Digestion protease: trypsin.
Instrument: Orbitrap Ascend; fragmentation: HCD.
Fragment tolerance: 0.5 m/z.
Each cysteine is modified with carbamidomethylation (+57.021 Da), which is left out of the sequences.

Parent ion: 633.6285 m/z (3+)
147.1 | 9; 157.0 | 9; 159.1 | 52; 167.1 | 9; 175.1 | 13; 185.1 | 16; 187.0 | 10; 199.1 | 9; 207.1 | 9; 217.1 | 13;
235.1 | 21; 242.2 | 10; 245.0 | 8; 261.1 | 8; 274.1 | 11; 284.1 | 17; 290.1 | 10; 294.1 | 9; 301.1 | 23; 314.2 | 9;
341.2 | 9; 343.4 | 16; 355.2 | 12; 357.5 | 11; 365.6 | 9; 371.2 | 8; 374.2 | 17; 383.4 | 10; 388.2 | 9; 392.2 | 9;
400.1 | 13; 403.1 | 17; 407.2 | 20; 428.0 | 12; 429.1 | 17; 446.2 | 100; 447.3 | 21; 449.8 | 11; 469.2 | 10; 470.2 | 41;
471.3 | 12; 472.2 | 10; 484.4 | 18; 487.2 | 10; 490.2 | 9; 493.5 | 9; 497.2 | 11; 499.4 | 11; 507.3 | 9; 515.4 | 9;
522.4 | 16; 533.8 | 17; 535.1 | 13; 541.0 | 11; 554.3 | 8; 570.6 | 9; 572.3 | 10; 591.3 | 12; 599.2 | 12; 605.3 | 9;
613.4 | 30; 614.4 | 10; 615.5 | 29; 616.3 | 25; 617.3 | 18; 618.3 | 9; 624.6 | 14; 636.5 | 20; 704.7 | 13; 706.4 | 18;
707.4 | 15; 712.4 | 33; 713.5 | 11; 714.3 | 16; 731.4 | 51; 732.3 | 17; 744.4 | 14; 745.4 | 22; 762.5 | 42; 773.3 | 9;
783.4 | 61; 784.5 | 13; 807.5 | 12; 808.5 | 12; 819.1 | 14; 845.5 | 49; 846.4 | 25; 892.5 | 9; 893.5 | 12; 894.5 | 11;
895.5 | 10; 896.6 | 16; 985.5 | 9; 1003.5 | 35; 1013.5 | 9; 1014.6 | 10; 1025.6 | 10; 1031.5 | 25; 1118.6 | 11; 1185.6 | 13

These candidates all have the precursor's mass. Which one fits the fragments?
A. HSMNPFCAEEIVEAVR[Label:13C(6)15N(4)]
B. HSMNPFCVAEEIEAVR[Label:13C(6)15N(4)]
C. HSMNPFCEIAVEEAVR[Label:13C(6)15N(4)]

(C)
Matched fragment ions of the b and y series: 13 for A, 16 for B and 19 for C.

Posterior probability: 0.99
Fragment matches:
185.1  y(1)
355.2  y(3)
484.4  y(4)
613.4  y(5)
712.4  y(6)
783.4  y(7)
896.6  y(8)
1025.6  y(9)
1185.6  y(10)
470.2  b(4)
714.3  b(6)
1003.5  b(8)
284.1  y(2) or b(5)++
471.3  b(4) isotope
614.4  y(5) isotope
713.5  y(6) isotope
784.5  y(7) isotope